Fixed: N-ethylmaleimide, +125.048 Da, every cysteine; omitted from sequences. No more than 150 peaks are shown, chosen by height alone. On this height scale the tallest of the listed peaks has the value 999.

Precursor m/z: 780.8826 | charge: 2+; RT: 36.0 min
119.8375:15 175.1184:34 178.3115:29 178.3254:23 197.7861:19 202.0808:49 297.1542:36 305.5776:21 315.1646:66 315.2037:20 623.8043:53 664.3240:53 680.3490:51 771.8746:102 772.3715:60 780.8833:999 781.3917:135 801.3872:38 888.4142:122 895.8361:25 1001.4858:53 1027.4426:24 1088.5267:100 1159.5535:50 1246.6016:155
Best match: NSISASLSHSSSLDR (confident, 99%)
PTMs: none
Formula: C62H105N21O26
Theoretical neutral mass: 1559.7540 Da
Matched intensity: 92%
Bonds covered: 9 of 14
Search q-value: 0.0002
Residues the ladder does not order: N1-S2, S10-D14
Fragment assignments:
  175.1184 y1
  664.3240 y6
  801.3872 y7
  888.4142 y8
  1001.4858 y9
  1088.5267 y10
  1159.5535 y11
  1246.6016 y12
  623.8043 y12²⁺
  680.3490 y13²⁺
  202.0808 b2
  315.1646 b3
  297.1542 b3-H2O
  771.8746 precursor-H2O²⁺
  780.8833 precursor²⁺
  772.3715 precursor-H2O²⁺ isotope
  781.3917 precursor²⁺ isotope

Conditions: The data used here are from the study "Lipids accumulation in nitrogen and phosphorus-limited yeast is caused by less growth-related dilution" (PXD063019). Organisms in this study: Yarrowia lipolytica and Rhodotorula toruloides. Recorded for this sample: strain: IFO0880; material: cells; method: label-free data-dependent acquisition, Orbitrap Fusion Lumos. The proteins underwent trypsin digestion. Method used for fragmentation: HCD.